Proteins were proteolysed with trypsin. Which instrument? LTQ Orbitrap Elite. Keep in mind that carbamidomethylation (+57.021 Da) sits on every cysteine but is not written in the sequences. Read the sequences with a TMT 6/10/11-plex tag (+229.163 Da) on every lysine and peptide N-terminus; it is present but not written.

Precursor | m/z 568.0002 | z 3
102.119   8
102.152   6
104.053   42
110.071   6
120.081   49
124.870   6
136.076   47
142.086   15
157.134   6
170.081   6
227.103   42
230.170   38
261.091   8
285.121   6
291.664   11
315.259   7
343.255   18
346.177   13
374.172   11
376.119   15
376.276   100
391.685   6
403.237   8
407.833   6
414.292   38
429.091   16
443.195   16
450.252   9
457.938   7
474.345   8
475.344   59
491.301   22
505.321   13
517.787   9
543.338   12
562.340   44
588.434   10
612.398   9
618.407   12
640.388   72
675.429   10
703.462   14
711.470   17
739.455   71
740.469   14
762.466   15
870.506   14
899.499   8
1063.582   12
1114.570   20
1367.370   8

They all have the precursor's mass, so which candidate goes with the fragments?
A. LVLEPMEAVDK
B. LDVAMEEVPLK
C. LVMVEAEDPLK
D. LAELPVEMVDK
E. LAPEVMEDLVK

The answer is E. Count the b and y ions that match: 3 for A, 2 for B, 2 for C, 5 for D and 10 for E.

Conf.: 99%
Interpreted peaks: 376.276 is y1 | 475.344 is y2 | 588.434 is y3 | 703.462 is y4 | 343.255 is b1 | 414.292 is b2 | 640.388 is b4 | 739.455 is b5 | 870.506 is b6 | 1114.570 is b8 | 315.259 is a1 | 612.398 is a4 | 227.103 is internal PE | 261.091 is internal ME | 376.119 is internal MED | 104.053 is imm M | 230.170 is cleaved tag